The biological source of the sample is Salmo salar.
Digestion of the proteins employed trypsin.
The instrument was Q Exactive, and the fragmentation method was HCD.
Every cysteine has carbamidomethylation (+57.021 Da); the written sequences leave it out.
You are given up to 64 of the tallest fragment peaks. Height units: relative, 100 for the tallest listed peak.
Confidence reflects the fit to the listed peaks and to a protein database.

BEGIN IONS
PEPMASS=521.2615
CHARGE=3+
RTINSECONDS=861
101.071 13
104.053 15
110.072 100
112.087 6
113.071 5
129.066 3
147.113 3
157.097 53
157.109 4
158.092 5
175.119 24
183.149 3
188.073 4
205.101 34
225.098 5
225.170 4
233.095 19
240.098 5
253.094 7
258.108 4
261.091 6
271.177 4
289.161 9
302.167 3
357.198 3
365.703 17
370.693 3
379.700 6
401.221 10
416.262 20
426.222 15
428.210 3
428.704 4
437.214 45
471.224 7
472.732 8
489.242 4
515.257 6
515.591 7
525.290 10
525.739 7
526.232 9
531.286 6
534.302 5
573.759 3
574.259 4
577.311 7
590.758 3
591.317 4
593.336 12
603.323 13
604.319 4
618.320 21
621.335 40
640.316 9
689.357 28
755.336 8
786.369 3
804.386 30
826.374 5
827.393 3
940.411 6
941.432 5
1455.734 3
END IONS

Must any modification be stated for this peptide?
Modifications to report: none.

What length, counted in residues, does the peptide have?
Peptide length = 13 residues.

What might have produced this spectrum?
RIYTSHDASDQIR
Posterior probability: 99%

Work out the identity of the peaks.
110.07 -> Imm-H; 437.21 -> b7^2; 621.34 -> b5; 804.39 -> y7; 689.36 -> y6; 175.12 -> y1; 618.32 -> y5; 416.26 -> y3; 603.32 -> b5-H2O; 101.07 -> Imm-Q; 593.34 -> a5; 472.73 -> b8^2; 471.22 -> y8^2; 253.09 -> HD internal; 515.59 -> parent-NH3^3; 379.70 -> b6^2; 531.29 -> y4; 112.09 -> Imm-R-NH3; 515.26 -> parent-H2O^3; 158.09 -> y1-NH3; 225.10 -> SH internal; 941.43 -> y8; 534.30 -> b4; 157.11 -> y1-H2O; 428.70 -> b7-NH3^2; 271.18 -> y2-NH3; 574.26 -> b10^2 isotope; 573.76 -> b10^2; 786.37 -> y7-H2O; 302.17 -> b5-H2O^2; 370.69 -> b6-H2O^2; 428.21 -> b7-H2O^2

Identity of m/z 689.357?
The m/z 689.357 peak is y6, meaning the last 6 residues (ASDQIR), charge 1+.